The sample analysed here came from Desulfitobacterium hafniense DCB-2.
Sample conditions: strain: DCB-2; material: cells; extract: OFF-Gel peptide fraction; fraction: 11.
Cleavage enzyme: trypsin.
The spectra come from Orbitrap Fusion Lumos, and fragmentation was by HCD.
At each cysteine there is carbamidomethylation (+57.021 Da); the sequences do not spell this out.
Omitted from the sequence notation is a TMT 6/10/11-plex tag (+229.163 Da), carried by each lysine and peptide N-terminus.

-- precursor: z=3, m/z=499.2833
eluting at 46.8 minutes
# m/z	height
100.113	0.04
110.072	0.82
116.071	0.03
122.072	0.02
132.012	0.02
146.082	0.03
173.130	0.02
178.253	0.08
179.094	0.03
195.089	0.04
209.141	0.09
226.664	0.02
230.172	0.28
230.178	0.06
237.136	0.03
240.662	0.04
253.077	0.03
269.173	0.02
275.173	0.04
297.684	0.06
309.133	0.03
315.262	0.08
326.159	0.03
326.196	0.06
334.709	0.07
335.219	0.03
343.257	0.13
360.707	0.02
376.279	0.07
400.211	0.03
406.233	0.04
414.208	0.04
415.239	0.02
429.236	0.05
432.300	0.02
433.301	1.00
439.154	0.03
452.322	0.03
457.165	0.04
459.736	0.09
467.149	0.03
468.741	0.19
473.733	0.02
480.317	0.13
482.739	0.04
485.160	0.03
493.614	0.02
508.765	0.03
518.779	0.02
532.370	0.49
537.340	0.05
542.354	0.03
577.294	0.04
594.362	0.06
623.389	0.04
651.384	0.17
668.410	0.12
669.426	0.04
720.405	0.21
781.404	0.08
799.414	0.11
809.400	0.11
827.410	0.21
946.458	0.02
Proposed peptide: no reliable match